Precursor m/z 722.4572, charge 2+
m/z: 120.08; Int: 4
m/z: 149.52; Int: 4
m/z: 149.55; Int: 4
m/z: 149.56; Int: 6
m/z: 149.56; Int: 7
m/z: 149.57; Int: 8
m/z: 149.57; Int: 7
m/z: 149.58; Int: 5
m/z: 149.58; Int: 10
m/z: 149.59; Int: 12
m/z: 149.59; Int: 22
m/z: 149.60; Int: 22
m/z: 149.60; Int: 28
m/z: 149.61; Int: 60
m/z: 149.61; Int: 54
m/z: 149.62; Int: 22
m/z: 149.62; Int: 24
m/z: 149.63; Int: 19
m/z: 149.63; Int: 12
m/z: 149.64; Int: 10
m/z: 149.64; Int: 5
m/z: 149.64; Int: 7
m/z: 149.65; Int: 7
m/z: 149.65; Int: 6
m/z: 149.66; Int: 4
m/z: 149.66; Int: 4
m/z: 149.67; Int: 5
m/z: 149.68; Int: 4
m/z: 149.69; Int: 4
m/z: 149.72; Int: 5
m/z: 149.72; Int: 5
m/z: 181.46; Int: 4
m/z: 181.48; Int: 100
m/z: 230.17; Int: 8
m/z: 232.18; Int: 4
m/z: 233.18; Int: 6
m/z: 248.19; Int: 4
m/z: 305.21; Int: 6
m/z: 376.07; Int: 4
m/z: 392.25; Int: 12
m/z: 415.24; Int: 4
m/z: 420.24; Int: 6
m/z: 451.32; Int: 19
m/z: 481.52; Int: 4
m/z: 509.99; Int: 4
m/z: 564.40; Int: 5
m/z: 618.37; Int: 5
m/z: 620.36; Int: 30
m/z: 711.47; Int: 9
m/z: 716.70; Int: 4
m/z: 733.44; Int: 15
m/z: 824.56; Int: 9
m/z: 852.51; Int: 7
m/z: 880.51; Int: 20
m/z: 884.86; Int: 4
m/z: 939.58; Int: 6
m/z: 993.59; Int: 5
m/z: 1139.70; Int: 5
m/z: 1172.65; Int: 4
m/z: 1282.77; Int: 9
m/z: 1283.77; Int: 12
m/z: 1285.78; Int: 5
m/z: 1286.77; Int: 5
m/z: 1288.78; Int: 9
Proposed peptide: [TMTpro]-SLDIFIK[TMTpro] [possible]; else [TMTpro]-SLDLFIK[TMTpro] [possible]
Ions assigned under the best match:
m/z: 120.08; Int: 4 <immonium F>
m/z: 149.52; Int: 4 <none>
m/z: 149.55; Int: 4 <none>
m/z: 149.56; Int: 6 <none>
m/z: 149.56; Int: 7 <none>
m/z: 149.57; Int: 8 <none>
m/z: 149.57; Int: 7 <none>
m/z: 149.58; Int: 5 <none>
m/z: 149.58; Int: 10 <none>
m/z: 149.59; Int: 12 <none>
m/z: 149.59; Int: 22 <none>
m/z: 149.60; Int: 22 <none>
m/z: 149.60; Int: 28 <none>
m/z: 149.61; Int: 60 <none>
m/z: 149.61; Int: 54 <none>
m/z: 149.62; Int: 22 <none>
m/z: 149.62; Int: 24 <none>
m/z: 149.63; Int: 19 <none>
m/z: 149.63; Int: 12 <none>
m/z: 149.64; Int: 10 <none>
m/z: 149.64; Int: 5 <none>
m/z: 149.64; Int: 7 <none>
m/z: 149.65; Int: 7 <none>
m/z: 149.65; Int: 6 <none>
m/z: 149.66; Int: 4 <none>
m/z: 149.66; Int: 4 <none>
m/z: 149.67; Int: 5 <none>
m/z: 149.68; Int: 4 <none>
m/z: 149.69; Int: 4 <none>
m/z: 149.72; Int: 5 <none>
m/z: 149.72; Int: 5 <none>
m/z: 181.46; Int: 4 <none>
m/z: 181.48; Int: 100 <none>
m/z: 230.17; Int: 8 <none>
m/z: 232.18; Int: 4 <none>
m/z: 233.18; Int: 6 <none>
m/z: 248.19; Int: 4 <none>
m/z: 305.21; Int: 6 <intact tag>
m/z: 376.07; Int: 4 <none>
m/z: 392.25; Int: 12 <b1>
m/z: 415.24; Int: 4 <none>
m/z: 420.24; Int: 6 <none>
m/z: 451.32; Int: 19 <y1>
m/z: 481.52; Int: 4 <none>
m/z: 509.99; Int: 4 <none>
m/z: 564.40; Int: 5 <y2>
m/z: 618.37; Int: 5 <none>
m/z: 620.36; Int: 30 <b3>
m/z: 711.47; Int: 9 <y3>
m/z: 716.70; Int: 4 <none>
m/z: 733.44; Int: 15 <b4>
m/z: 824.56; Int: 9 <y4>
m/z: 852.51; Int: 7 <a5>
m/z: 880.51; Int: 20 <b5>
m/z: 884.86; Int: 4 <none>
m/z: 939.58; Int: 6 <y5>
m/z: 993.59; Int: 5 <b6>
m/z: 1139.70; Int: 5 <none>
m/z: 1172.65; Int: 4 <none>
m/z: 1282.77; Int: 9 <none>
m/z: 1283.77; Int: 12 <none>
m/z: 1285.78; Int: 5 <none>
m/z: 1286.77; Int: 5 <none>
m/z: 1288.78; Int: 9 <none>

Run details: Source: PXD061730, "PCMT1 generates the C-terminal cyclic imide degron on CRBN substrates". The study covers Homo sapiens and Mus musculus. Sample conditions: run type: fraction series; material: hippocampus; tmt channels: wild type and Crbn knockout mice (4 each); fraction: 4. Enzymatic digestion was performed using trypsin. Data were collected with HCD fragmentation on Orbitrap Eclipse.